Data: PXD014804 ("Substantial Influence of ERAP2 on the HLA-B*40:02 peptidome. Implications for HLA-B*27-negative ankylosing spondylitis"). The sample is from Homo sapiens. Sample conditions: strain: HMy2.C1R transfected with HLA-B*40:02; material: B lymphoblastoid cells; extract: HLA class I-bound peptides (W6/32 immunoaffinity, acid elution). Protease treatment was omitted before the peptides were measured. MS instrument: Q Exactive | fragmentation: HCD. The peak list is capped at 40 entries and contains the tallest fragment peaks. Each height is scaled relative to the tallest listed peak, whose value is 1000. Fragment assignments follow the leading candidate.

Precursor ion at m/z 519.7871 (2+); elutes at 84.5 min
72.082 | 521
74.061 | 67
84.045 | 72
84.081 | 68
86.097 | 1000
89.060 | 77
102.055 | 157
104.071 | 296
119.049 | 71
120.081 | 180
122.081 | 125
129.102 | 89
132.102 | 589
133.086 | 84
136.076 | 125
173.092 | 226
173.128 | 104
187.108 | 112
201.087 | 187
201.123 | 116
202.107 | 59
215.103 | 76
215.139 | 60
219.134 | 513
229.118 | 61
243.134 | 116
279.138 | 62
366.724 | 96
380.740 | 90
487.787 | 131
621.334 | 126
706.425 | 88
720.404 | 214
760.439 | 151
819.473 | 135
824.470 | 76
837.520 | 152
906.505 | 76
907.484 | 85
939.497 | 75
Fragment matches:
86.10: immonium L/I
132.10: y1
72.08: immonium V
760.44: b6
487.79: prec-CH4SO 2+
136.08: immonium Y
201.12: internal-DL-CO
187.11: a2
215.10: b2
824.47: y6
939.50: y7
279.14: y2
229.12: internal-DL
215.14: y2-CH4SO
Best match: VDLRIYM[+15.9949]L, probability 99%
Monoisotopic mass: 1037.5580 Da; Precursor mass error: +1.6 ppm; Explained intensity: 47%; Bonds covered: 4 of 7; Source protein: Neutral amino acid uniporter 4 (SLC36A4, Q6YBV0); Residues: 207-214; Order not shown by the fragments: L3-Y6